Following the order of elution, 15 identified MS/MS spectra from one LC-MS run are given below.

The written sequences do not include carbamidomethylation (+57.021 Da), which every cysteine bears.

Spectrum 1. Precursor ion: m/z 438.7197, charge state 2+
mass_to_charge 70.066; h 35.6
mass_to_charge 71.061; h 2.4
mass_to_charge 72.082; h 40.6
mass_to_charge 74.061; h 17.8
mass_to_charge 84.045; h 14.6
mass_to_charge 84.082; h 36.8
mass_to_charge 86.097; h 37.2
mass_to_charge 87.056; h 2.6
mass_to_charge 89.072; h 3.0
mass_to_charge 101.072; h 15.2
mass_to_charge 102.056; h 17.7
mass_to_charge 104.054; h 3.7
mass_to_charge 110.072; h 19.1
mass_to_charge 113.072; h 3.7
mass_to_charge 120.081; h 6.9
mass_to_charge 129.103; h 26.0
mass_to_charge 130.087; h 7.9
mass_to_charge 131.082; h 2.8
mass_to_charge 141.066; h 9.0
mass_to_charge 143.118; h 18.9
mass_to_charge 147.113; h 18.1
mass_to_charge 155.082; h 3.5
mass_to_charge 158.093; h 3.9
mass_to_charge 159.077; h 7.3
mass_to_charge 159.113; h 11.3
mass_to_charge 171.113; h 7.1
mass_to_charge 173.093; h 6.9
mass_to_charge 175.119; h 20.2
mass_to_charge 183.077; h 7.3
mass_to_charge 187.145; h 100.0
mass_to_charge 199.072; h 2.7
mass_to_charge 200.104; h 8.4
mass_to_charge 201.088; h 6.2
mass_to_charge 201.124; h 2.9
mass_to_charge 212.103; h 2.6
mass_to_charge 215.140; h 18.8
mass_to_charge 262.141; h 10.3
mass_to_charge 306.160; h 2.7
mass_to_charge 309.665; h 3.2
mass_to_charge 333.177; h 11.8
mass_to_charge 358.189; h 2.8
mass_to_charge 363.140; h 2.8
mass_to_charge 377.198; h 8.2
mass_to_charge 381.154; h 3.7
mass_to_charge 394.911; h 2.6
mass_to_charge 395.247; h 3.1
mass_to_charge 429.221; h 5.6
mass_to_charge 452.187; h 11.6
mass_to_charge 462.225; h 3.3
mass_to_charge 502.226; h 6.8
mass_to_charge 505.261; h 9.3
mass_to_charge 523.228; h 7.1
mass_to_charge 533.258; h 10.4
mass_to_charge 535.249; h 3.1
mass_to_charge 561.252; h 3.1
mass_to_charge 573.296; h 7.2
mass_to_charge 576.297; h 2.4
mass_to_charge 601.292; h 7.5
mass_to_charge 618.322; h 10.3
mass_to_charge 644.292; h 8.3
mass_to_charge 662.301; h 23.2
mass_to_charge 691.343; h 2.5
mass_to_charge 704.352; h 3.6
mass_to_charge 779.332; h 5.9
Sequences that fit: {"TLEAEADK": "almost certain"}
Error: +1.4 ppm; Intensity explained: 50%; Order not shown by the fragments: T1-L2
Peak identities:
- 74.061: a1
- 84.045: immonium E-H2O
- 84.082: immonium K-NH3
- 86.097: immonium L/I
- 102.056: immonium E
- 129.103: y1-H2O
- 130.087: y1-NH3
- 147.113: y1
- 187.145: a2
- 215.140: b2
- 262.141: y2
- 333.177: y3
- 462.225: y4
- 533.258: y5
- 644.292: y6-H2O
- 662.301: y6

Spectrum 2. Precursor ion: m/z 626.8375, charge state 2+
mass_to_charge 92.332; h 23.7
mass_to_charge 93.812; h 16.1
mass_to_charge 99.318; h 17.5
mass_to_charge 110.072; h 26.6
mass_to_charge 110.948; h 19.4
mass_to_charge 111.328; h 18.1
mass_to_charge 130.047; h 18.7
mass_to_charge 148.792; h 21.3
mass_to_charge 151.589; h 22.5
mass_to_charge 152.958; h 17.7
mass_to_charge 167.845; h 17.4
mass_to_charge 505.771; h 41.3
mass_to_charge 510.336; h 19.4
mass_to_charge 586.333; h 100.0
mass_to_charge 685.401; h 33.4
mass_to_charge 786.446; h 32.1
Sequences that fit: {"LESHTVPVQSR": "highly likely"}
Error: +2.6 ppm; Intensity explained: 52%; Order not shown by the fragments: L1-E2, S3-H4, P7-R11
Peak identities:
- 110.072: immonium H
- 505.771: y9²⁺
- 586.333: y5
- 685.401: y6
- 786.446: y7

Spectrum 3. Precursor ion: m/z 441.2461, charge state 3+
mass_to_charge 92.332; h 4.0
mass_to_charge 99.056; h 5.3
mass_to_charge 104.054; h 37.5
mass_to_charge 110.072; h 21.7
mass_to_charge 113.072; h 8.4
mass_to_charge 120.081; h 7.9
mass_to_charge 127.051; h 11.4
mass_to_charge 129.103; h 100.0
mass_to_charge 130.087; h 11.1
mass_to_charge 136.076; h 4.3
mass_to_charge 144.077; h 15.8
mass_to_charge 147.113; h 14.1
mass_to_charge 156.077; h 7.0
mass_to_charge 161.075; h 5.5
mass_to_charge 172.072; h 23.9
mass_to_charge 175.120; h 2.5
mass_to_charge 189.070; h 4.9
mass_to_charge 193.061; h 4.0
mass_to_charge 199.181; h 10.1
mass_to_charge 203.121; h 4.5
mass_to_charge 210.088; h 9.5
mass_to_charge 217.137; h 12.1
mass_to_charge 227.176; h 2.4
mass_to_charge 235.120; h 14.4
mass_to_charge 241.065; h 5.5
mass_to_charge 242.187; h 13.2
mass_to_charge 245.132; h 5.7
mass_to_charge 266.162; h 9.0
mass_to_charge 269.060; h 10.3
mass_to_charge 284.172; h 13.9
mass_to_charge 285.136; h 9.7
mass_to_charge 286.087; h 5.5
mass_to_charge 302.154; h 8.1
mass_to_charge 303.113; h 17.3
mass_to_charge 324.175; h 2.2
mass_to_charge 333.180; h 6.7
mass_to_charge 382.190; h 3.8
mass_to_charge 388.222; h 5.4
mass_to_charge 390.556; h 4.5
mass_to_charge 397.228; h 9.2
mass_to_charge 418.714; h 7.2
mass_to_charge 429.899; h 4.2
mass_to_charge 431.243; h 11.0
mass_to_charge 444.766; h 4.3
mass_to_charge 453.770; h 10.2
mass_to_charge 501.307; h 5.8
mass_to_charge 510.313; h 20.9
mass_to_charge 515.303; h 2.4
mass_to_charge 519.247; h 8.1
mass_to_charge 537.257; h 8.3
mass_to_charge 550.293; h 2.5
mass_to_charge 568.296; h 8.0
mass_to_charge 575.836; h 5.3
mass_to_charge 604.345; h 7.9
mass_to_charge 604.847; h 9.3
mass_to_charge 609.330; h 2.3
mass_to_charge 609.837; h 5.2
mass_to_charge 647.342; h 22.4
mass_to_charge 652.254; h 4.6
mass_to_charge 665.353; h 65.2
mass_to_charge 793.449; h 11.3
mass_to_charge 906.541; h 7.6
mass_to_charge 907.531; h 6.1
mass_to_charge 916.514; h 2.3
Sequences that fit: {"NGMILKPHFHK": "almost certain"}
Error: +3.0 ppm; Intensity explained: 77%; Order not shown by the fragments: none
Peak identities:
- 104.054: immonium M
- 110.072: immonium H
- 120.081: immonium F
- 129.103: y1-H2O
- 130.087: y1-NH3
- 144.077: a2
- 147.113: y1
- 161.075: internal GM-CO
- 172.072: b2
- 189.070: internal GM
- 199.181: internal IL-CO
- 217.137: internal MI-CO
- 227.176: internal IL
- 235.120: internal PH
- 242.187: internal LK
- 245.132: internal MI
- 266.162: y2-H2O
- 284.172: y2
- 285.136: internal HF
- 286.087: b3-NH3
- 302.154: internal GMI
- 303.113: b3
- 333.180: y5²⁺
- 382.190: internal PHF
- 397.228: y6²⁺
- 431.243: y3
- 453.770: y7²⁺
- 510.313: y8²⁺
- 519.247: internal PHFH
- 550.293: y4-H2O
- 568.296: y4
- 575.836: y9²⁺
- 604.345: y10²⁺
- 604.847: y10²⁺ iso1
- 665.353: y5
- 793.449: y6
- 906.541: y7

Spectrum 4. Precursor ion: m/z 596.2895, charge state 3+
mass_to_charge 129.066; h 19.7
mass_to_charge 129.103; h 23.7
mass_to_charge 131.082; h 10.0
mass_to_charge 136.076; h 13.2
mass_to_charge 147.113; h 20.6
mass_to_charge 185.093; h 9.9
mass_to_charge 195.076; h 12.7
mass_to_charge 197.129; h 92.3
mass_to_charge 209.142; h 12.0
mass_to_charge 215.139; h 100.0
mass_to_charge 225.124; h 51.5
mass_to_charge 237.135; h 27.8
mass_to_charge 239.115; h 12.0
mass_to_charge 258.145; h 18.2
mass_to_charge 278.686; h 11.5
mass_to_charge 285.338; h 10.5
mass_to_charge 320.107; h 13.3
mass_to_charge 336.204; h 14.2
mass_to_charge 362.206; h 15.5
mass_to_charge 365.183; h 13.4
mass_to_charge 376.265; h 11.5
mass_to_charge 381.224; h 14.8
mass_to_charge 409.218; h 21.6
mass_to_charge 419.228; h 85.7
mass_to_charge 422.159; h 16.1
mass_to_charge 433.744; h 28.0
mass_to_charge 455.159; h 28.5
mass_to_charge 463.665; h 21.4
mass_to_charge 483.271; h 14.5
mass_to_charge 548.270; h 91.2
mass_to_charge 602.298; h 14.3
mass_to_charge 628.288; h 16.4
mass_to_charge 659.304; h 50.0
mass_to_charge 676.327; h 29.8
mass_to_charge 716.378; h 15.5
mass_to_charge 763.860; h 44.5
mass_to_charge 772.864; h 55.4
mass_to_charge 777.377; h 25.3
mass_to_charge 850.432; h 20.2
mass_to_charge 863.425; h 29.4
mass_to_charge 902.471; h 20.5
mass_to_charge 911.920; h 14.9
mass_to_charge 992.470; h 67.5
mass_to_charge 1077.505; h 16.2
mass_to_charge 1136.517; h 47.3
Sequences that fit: {"ELGTLHTEETQEGSQK": "almost certain"}
Error: +4.8 ppm; Intensity explained: 62%; Order not shown by the fragments: E1-L2, G3-H6, T7-E9, S14-Q15
Peak identities:
- 129.103: y1-H2O
- 147.113: y1
- 215.139: a2
- 225.124: b2-H2O
- 239.115: internal HT
- 258.145: y2-NH3
- 362.206: y3
- 409.218: internal GTLH
- 419.228: y4
- 548.270: y5
- 628.288: y11-H2O²⁺
- 659.304: y6-NH3
- 676.327: y6
- 763.860: y14-H2O²⁺
- 772.864: y14²⁺
- 777.377: y7
- 863.425: b8-H2O
- 992.470: b9-H2O
- 1136.517: y10

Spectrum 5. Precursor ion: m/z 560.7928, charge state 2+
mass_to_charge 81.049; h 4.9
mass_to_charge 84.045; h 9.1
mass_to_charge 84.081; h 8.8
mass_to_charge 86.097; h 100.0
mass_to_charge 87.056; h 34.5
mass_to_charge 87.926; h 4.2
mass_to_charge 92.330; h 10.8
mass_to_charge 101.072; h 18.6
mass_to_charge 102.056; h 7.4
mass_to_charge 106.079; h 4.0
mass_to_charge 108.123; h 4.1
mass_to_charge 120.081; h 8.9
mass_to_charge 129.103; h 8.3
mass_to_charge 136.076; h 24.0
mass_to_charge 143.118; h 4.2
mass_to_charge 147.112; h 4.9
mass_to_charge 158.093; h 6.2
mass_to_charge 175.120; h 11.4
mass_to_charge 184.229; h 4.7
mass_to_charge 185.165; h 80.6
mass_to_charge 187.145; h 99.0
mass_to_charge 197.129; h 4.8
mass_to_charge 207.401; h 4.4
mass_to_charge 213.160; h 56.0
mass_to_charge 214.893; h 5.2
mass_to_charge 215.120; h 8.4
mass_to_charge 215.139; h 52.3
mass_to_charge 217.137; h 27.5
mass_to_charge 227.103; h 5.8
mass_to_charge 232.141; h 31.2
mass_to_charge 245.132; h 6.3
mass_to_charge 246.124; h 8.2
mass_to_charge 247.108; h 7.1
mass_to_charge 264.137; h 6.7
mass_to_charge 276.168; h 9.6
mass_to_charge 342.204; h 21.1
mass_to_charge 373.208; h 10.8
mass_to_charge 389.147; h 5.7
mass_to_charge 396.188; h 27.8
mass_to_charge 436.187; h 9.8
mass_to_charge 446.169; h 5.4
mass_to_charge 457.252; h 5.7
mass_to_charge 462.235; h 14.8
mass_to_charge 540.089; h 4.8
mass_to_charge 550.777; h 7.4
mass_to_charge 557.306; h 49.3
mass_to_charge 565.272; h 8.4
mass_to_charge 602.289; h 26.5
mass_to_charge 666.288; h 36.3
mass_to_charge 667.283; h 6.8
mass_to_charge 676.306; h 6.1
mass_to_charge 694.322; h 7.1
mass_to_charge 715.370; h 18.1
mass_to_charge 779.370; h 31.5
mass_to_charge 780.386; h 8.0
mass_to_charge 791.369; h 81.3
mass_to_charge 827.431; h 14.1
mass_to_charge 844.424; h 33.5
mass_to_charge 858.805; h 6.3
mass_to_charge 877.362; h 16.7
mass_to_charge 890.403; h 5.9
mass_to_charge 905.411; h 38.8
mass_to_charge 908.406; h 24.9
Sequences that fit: {"VLELGM(+15.99)GETR": "highly likely"}
Error: +10.4 ppm; Intensity explained: 39%; Order not shown by the fragments: V1-L2, G5-M6, G7-E8
Peak identities:
- 84.045: immonium E-H2O
- 86.097: immonium L/I
- 102.056: immonium E
- 158.093: y1-NH3
- 175.120: y1
- 185.165: a2
- 213.160: b2
- 276.168: y2
- 342.204: b3
- 462.235: y4
- 602.289: y6-CH4SO
- 666.288: y6
- 779.370: y7
- 844.424: y8-CH4SO
- 890.403: y8-H2O
- 908.406: y8

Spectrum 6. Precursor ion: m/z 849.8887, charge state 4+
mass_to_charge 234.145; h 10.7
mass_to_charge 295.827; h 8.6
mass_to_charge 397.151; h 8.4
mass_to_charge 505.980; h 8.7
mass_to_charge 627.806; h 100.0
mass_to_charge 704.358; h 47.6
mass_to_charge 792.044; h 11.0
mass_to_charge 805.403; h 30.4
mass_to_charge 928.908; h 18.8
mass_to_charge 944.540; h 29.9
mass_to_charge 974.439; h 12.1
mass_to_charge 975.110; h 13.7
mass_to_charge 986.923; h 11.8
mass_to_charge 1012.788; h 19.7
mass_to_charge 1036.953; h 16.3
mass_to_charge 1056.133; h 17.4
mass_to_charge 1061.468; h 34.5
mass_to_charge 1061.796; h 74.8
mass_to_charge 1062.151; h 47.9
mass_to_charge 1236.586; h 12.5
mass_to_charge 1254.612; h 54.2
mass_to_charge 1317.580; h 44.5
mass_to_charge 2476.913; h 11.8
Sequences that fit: {"TLFDSAKPTFSETDCNDNVPSHQTPASSQSK": "highly likely"}
Error: +1.3 ppm; Intensity explained: 69%; Order not shown by the fragments: T1-L2, F3-K7, P8-E12, T13-D14, C15-V19, P20-Q23, P25-Q29, S30-K31
Peak identities:
- 234.145: y2
- 627.806: y12²⁺
- 704.358: y7
- 805.403: y8
- 928.908: y17²⁺
- 1036.953: y19²⁺
- 1061.468: y29³⁺
- 1061.796: y29³⁺ iso1
- 1236.586: y12-H2O
- 1254.612: y12
- 1317.580: y24²⁺

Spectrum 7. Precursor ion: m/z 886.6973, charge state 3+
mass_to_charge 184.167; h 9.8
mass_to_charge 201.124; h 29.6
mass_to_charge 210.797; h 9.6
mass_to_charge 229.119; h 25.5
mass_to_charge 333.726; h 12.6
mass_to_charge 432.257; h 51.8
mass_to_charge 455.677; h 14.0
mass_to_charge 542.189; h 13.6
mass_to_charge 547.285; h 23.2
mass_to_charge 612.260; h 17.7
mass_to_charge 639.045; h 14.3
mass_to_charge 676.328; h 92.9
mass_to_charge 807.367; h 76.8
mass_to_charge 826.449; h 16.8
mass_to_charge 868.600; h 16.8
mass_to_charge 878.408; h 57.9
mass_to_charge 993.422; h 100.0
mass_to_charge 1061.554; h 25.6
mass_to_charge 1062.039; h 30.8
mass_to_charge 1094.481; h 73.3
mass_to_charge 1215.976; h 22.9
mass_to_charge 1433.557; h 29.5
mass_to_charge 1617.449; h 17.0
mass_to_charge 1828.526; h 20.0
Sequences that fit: {"VEEEDGTKGEDEDMTDAMEDASVR": "highly likely"}
Error: +4.1 ppm; Intensity explained: 57%; Order not shown by the fragments: V1-E2, E3-D13, T15-D16, A21-R24
Peak identities:
- 201.124: a2
- 229.119: b2
- 432.257: y4
- 547.285: y5
- 676.328: y6
- 807.367: y7
- 878.408: y8
- 1094.481: y10
- 1433.557: b13

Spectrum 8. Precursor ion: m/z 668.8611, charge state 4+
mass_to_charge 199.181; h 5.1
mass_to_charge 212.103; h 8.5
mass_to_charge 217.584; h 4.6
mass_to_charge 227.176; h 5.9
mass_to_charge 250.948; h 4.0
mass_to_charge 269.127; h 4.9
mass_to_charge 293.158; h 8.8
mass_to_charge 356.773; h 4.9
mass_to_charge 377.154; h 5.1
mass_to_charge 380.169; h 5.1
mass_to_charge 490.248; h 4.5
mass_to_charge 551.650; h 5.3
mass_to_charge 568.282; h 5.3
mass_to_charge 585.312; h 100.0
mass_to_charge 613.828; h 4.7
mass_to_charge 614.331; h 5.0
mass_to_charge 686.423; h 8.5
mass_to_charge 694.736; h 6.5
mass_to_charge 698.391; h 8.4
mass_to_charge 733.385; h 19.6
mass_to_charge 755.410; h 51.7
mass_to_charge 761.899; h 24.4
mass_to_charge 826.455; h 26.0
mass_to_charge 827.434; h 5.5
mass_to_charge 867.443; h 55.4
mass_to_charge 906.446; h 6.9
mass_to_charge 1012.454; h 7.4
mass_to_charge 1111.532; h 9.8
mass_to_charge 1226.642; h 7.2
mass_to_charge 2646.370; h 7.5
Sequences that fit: {"GQHGIQLLNGHAPAAGPNLAGLPQANR": "highly likely"}
Error: +3.7 ppm; Intensity explained: 81%; Order not shown by the fragments: G1-G4, I5-A12, P13-A15, P17-N18, P23-R27
Peak identities:
- 199.181: internal LL-CO
- 212.103: internal PN
- 227.176: internal LL
- 269.127: internal GPN
- 293.158: y5²⁺
- 380.169: b4
- 568.282: y5-NH3
- 585.312: y5
- 613.828: b12²⁺
- 614.331: b12²⁺ iso1
- 698.391: y6
- 733.385: b15²⁺
- 755.410: y7
- 761.899: b16²⁺
- 826.455: y8
- 867.443: b18²⁺
- 1226.642: b12

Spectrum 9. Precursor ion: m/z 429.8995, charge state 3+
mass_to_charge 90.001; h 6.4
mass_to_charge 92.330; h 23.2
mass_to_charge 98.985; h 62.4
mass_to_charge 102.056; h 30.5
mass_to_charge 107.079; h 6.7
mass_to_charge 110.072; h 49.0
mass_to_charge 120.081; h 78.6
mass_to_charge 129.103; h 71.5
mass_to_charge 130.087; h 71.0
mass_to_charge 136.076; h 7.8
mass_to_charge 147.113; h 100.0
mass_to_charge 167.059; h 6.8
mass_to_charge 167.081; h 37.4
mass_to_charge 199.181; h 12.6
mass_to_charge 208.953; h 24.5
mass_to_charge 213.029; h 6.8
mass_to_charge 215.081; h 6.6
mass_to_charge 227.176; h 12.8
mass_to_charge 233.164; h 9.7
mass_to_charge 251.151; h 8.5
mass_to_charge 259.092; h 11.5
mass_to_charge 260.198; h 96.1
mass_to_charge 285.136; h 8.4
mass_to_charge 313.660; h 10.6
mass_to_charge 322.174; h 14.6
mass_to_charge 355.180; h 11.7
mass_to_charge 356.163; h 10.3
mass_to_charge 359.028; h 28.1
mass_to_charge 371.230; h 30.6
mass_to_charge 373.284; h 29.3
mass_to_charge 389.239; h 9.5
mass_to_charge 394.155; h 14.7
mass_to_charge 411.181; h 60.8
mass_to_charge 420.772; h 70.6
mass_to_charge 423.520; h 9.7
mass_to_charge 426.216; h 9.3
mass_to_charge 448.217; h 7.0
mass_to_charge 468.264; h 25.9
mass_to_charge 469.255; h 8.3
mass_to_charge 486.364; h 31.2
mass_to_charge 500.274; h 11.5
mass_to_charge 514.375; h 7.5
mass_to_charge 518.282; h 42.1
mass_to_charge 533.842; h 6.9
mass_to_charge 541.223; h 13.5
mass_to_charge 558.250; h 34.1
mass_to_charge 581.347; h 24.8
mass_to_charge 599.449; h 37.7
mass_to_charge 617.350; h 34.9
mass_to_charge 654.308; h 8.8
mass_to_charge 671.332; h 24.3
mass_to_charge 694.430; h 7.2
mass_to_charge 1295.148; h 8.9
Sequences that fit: {"CLHFLVEELK": "almost certain"}
Error: +5.7 ppm; Intensity explained: 55%; Order not shown by the fragments: C1-H3
Peak identities:
- 102.056: immonium E
- 110.072: immonium H
- 120.081: immonium F
- 129.103: y1-H2O
- 130.087: y1-NH3
- 147.113: y1
- 251.151: internal LH
- 259.092: internal EE
- 260.198: y2
- 285.136: internal HF
- 371.230: y3-H2O
- 389.239: y3
- 411.181: b3
- 500.274: y4-H2O
- 518.282: y4
- 558.250: b4
- 617.350: y5
- 671.332: b5

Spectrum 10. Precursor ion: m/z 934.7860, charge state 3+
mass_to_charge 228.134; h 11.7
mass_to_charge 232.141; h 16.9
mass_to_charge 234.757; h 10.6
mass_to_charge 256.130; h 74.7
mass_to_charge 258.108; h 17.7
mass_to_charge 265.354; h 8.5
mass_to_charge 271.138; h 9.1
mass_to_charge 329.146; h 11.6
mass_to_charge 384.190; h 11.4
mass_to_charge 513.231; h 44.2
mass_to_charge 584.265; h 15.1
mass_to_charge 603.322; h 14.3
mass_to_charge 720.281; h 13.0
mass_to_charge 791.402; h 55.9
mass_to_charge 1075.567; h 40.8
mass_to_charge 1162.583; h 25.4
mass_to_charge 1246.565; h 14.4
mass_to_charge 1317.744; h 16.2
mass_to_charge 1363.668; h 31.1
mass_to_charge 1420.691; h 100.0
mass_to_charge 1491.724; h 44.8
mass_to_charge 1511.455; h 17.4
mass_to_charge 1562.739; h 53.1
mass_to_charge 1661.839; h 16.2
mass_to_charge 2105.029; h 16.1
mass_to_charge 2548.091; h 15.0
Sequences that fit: {"(+42.01)-AAAQEADGAGSAVVAAGGGSSGQVTSNGSIGR": "highly likely"}
Error: +6.6 ppm; Intensity explained: 83%; Order not shown by the fragments: A1-A3, D7-V13, G18-S20, G22-V24, T25-S26, N27-I30, G31-R32
Peak identities:
- 228.134: a3
- 232.141: y2
- 256.130: b3
- 258.108: internal QE
- 329.146: internal AQE
- 384.190: b4
- 513.231: b5
- 584.265: b6
- 603.322: y6
- 791.402: y8
- 1075.567: y11
- 1162.583: y12
- 1363.668: y15
- 1420.691: y16
- 1491.724: y17
- 1562.739: y18
- 1661.839: y19

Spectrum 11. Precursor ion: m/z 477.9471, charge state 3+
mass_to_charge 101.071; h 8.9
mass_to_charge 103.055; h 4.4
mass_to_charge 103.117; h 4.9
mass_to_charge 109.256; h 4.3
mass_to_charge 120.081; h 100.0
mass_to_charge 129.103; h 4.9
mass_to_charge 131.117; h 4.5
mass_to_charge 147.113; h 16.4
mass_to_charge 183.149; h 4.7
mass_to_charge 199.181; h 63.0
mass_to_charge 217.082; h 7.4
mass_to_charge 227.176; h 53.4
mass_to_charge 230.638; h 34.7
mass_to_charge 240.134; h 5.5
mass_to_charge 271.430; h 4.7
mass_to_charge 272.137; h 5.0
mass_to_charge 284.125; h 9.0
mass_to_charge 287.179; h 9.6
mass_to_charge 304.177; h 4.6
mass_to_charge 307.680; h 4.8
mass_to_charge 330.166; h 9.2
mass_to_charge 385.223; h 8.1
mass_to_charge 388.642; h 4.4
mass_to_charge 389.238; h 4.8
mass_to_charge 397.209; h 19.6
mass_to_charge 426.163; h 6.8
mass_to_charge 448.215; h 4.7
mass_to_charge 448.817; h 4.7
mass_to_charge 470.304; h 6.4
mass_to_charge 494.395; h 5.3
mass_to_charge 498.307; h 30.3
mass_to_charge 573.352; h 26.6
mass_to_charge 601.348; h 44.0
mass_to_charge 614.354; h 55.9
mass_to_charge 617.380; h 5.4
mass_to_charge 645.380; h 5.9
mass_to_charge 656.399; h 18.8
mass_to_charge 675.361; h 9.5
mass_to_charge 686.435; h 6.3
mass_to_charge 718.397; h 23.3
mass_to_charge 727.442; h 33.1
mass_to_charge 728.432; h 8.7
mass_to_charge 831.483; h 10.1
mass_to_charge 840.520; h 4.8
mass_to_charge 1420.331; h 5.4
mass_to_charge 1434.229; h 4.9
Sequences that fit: {"FRSPIISEIIEK": "highly likely"}
Error: +4.3 ppm; Intensity explained: 34%; Order not shown by the fragments: F1-R2, S3-I5, S7-I9, I10-E11
Peak identities:
- 120.081: immonium F
- 129.103: y1-H2O
- 147.113: y1
- 304.177: b2
- 330.166: internal ISE
- 389.238: y3
- 573.352: a5
- 601.348: b5
- 718.397: y6
- 831.483: y7

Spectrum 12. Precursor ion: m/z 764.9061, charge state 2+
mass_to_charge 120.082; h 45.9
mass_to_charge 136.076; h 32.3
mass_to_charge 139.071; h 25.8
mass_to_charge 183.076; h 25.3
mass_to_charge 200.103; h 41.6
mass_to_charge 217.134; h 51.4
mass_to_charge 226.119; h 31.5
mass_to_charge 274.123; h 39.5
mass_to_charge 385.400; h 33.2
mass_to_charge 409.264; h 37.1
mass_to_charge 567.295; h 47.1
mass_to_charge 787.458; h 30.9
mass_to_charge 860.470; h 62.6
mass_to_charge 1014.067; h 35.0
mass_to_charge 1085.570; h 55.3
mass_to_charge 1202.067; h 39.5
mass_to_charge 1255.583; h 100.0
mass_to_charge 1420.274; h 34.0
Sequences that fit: {"AQPFPQPQFIPMK": "highly likely"}
Error: +4.5 ppm; Intensity explained: 36%; Order not shown by the fragments: A1-Q2, P3-F4, P5-Q6, P7-K13
Peak identities:
- 120.082: immonium F
- 183.076: b2-NH3
- 200.103: b2
- 567.295: internal PFPQP
- 860.470: y7
- 1085.570: y9

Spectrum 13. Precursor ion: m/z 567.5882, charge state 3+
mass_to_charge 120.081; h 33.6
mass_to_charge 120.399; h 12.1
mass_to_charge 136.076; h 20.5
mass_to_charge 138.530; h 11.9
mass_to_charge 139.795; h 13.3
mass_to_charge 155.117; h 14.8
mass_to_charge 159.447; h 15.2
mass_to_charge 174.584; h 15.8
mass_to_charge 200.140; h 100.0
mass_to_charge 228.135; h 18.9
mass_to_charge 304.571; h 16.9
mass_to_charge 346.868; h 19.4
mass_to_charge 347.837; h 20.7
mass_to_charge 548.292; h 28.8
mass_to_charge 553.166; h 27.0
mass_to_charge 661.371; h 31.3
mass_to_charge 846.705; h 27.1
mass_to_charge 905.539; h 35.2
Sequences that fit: {"CDNYMENLLQCIK": "highly likely"}
Error: +3.5 ppm; Intensity explained: 23%; Order not shown by the fragments: C1-Y4, M5-L8, Q10-K13
Peak identities:
- 136.076: immonium Y
- 548.292: y4
- 553.166: b4
- 661.371: y5

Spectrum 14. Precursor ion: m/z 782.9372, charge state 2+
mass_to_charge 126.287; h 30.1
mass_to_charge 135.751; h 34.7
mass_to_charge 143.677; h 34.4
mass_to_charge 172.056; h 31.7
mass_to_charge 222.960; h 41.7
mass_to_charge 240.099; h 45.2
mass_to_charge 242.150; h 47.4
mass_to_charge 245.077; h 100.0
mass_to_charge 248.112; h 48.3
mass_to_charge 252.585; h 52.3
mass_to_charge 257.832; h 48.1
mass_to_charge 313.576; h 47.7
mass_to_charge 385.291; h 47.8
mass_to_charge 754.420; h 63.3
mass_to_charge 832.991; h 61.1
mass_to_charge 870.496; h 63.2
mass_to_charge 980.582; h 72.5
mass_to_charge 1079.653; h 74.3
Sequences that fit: {"DELQVLLHDLELK": "highly likely"}
Error: +5.8 ppm; Intensity explained: 33%; Order not shown by the fragments: D1-E2, L3-Q4, H8-K13
Peak identities:
- 245.077: b2
- 754.420: y6
- 980.582: y8
- 1079.653: y9

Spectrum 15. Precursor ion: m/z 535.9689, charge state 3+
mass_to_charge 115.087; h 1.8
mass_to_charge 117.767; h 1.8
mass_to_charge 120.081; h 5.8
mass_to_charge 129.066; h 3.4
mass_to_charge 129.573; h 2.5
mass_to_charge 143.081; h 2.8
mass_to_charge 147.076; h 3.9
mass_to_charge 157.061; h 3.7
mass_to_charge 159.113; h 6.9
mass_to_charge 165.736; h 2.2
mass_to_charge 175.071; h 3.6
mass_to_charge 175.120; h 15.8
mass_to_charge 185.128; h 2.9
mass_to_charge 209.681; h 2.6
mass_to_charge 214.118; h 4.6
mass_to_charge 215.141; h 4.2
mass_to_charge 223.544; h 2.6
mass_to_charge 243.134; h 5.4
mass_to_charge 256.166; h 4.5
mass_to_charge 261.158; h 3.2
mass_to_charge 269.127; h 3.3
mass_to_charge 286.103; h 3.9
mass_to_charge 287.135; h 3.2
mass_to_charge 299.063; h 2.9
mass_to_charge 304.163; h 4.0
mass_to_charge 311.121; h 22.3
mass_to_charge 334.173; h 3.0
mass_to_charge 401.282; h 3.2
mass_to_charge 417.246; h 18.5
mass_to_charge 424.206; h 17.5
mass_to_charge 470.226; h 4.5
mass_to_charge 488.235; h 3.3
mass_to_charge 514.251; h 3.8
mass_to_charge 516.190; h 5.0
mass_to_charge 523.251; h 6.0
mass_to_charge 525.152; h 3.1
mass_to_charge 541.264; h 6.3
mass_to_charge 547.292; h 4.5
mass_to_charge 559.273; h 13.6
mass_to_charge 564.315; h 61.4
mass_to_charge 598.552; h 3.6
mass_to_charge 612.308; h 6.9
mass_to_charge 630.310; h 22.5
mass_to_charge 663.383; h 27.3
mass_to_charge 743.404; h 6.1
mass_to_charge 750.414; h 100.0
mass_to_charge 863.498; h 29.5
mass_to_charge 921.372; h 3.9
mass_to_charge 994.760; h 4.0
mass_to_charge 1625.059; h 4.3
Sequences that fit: {"SSELAAALLSVFLER": "almost certain"}
Error: +4.7 ppm; Intensity explained: 74%; Order not shown by the fragments: E3-A5
Peak identities:
- 115.087: internal AA-CO
- 120.081: immonium F
- 143.081: internal AA
- 147.076: a2
- 157.061: b2-H2O
- 175.071: b2
- 175.120: y1
- 185.128: internal LA
- 214.118: internal AAA
- 215.141: internal EL-CO
- 243.134: internal EL
- 256.166: internal LAA
- 286.103: b3-H2O
- 287.135: y2-NH3
- 304.163: y2
- 417.246: y3
- 470.226: b5-H2O
- 488.235: b5
- 541.264: b6-H2O
- 547.292: y4-NH3
- 559.273: b6
- 564.315: y4
- 630.310: b7
- 663.383: y5
- 750.414: y6
- 863.498: y7

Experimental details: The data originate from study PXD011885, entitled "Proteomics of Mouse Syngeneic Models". Source organism: Mus musculus. Sample conditions: strain: F9; tumor type: teratocarcinoma; extract: membrane-enriched fraction. Cleavage enzyme: trypsin. Instrument and fragmentation method: Q Exactive, HCD.